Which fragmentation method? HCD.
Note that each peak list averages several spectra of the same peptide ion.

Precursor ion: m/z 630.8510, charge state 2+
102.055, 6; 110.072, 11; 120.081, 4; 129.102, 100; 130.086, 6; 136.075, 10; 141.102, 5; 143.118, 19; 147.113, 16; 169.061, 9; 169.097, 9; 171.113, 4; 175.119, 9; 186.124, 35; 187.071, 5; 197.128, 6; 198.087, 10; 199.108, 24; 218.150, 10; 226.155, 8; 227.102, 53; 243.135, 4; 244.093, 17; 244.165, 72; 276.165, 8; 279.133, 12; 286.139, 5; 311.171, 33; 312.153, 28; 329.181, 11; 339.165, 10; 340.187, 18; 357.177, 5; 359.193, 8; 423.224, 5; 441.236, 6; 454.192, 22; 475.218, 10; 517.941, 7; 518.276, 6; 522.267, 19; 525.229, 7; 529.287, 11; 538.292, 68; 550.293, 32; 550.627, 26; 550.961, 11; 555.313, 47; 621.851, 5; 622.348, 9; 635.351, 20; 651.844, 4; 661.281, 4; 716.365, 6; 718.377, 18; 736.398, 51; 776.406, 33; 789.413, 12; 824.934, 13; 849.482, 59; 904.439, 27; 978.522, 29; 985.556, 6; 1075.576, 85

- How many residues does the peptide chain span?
  Its length is 11 residues.

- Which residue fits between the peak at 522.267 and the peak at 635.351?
  The interval measures 113.084 and matches leucine or isoleucine (L/I), residue mass 113.084.

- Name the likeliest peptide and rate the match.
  {"GKPELTLSRPY": 0.99}

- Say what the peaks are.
  279.133 y2 | 522.267 y4 | 635.351 y5 | 736.398 y6 | 849.482 y7 | 978.522 y8 | 1075.576 y9 | 538.292 y9^2 | 186.124 b2 | 529.287 y9-H2O^2 | 169.097 b2-NH3 | 621.851 precursor-H2O^2 | 340.187 internal PEL | 441.236 internal PELT | 102.055 imm E | 136.075 imm Y

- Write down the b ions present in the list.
  b2.